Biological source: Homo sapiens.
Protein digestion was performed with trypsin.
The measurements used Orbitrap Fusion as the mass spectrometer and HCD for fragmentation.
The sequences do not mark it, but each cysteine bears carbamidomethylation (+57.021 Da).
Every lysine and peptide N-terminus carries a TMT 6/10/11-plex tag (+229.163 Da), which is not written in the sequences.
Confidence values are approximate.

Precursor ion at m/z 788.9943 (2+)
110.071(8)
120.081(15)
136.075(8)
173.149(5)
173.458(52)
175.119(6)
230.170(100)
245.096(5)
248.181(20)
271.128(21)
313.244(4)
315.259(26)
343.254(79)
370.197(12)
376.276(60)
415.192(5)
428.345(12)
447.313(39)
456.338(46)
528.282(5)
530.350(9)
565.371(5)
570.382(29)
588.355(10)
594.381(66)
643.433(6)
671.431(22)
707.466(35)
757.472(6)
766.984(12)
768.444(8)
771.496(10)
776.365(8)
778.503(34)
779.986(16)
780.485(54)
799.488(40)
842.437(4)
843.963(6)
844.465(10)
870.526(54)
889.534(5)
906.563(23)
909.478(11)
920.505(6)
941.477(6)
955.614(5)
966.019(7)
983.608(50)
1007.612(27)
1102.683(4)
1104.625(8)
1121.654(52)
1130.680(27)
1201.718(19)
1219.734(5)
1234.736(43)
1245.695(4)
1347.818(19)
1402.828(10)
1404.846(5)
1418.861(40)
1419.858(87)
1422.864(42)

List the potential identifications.
1) LINTQAIFAK 99%

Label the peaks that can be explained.
120.081  immonium F
230.170  tag ion
315.259  a1
343.254  b1
376.276  y1
415.192  int NTQA
428.345  a2
447.313  y2
456.338  b2
570.382  b3
594.381  y3
643.433  a4
671.431  b4
707.466  y4
771.496  a5
778.503  y5
779.986  precursor-H2O++
780.485  precursor-NH3++
799.488  b5
870.526  b6
889.534  y6-NH3
906.563  y6
955.614  a7
983.608  b7
1007.612  y7
1102.683  a8
1104.625  y8-NH3
1121.654  y8
1130.680  b8
1201.718  b9
1234.736  y9

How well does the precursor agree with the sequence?
theoretical_mz=788.9950; error=-0.9 ppm.

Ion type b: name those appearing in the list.
b1, b2, b3, b4, b5, b6, b7, b8 and b9.

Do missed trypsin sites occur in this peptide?
The peptide contains none.